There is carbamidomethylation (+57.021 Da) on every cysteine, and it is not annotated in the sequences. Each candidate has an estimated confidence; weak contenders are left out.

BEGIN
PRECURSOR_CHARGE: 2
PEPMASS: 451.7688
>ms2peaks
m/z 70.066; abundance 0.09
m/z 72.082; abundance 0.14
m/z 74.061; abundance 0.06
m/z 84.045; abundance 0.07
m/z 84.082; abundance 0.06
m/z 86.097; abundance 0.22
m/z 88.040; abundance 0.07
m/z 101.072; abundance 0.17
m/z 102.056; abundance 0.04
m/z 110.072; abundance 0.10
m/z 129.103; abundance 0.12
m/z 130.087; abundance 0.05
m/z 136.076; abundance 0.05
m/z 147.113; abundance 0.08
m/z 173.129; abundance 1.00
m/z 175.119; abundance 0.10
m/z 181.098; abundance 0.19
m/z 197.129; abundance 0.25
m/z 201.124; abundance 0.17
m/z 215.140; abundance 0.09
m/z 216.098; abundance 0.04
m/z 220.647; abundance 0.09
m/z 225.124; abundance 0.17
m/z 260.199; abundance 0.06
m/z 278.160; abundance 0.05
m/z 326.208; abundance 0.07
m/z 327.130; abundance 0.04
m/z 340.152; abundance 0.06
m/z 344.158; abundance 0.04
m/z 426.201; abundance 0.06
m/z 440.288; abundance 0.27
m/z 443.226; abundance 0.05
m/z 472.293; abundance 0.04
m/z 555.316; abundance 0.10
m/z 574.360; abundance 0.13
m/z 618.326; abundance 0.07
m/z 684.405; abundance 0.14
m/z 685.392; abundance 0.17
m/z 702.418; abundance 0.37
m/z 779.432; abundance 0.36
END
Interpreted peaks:
173.129: a2
702.418: y6
86.097: L/I immonium
685.392: y6-NH3
201.124: b2
101.072: Q immonium
684.405: y6-H2O
72.082: V immonium
574.360: y5
129.103: y1-H2O
147.113: y1
84.045: Q-NH3 immonium
260.199: y2
84.082: K-NH3 immonium
74.061: a1
130.087: y1-NH3
443.226: int VQSQ
216.098: int QS
344.158: int QSQ
Putative peptide: TVQSQVLK
Posterior probability: 98%
PTMs: none; Formula: C39H71N11O13; Monoisotopic mass: 901.5233 Da; Precursor mass error: -0.3 ppm; Backbone bonds with an ion: 4 of 7; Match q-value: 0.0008; Protein match: Dihydroorotase (pyrC, A0ABD0BKY9); Measured neutral mass: 901.523 Da

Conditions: The sample comes from Enterobacter cloacae. Sample details: strain: ATCC 23355; material: cell lysate; extract: streptavidin enrichment of click-labelled proteins. The sample was digested using trypsin. Spectra were acquired on Q Exactive Plus. Processing: isotope clusters collapsed and converted to charge 1; other peaks left as measured.